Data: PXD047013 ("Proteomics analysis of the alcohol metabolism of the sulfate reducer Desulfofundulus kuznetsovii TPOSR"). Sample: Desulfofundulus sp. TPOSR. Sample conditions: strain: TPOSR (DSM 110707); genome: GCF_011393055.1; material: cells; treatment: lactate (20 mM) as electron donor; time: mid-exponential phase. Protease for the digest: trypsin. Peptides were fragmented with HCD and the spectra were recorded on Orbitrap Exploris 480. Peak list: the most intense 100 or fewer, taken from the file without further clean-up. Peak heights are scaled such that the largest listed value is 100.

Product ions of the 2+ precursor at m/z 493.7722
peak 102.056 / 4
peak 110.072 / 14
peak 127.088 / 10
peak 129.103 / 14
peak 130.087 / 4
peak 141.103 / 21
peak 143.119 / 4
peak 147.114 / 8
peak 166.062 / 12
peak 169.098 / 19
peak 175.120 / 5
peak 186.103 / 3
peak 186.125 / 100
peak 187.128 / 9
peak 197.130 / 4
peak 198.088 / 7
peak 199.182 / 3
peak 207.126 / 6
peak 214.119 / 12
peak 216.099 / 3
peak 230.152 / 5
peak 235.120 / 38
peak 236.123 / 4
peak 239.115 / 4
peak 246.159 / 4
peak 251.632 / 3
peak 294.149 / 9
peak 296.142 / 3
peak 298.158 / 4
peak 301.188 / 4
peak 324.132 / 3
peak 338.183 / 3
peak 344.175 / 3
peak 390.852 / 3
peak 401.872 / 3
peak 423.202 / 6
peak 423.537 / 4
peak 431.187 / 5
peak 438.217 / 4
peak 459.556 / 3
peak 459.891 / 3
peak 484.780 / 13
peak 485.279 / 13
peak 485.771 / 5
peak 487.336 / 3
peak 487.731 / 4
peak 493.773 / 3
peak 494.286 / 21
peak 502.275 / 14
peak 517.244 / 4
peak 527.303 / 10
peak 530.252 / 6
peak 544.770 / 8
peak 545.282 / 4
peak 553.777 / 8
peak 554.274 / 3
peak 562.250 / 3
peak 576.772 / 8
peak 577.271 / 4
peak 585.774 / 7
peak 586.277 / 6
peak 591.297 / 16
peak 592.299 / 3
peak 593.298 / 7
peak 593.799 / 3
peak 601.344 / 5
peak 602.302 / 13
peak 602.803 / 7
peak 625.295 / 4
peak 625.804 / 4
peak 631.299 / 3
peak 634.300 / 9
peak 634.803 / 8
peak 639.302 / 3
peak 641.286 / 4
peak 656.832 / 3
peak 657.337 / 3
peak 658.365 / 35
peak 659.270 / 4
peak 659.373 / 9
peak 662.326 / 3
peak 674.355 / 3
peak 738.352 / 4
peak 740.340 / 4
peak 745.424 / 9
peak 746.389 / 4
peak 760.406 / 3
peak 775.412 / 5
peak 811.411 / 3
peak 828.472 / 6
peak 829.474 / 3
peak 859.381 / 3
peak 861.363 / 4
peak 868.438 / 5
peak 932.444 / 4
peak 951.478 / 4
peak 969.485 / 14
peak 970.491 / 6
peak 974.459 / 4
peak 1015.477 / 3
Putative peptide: ASGLGVQQAR
Confidence: probable, 90%
PTMs: none
Monoisotopic mass: 985.5305 Da
Precursor error: -0.7 ppm
Intensity explained: 12%
Bond coverage: 7 of 9
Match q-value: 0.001
Protein match: Flagellar basal-body rod protein FlgG (SAMN02745219_01564, A0A1M6FVE1)
Residues: 9-18
Precursor neutral mass: 985.530 Da
Termini: one end was not made by the enzyme
Stretches of unproven order: A1-S2
Fragment matches: y1 at 175.120; b3-18 at 198.088; b3 at 216.099; y2 at 246.159; parent^2 at 493.773; y4 at 502.275; y5 at 601.344; y6 at 658.365; y6 M+1 at 659.373; y8 at 828.472; y8 M+1 at 829.474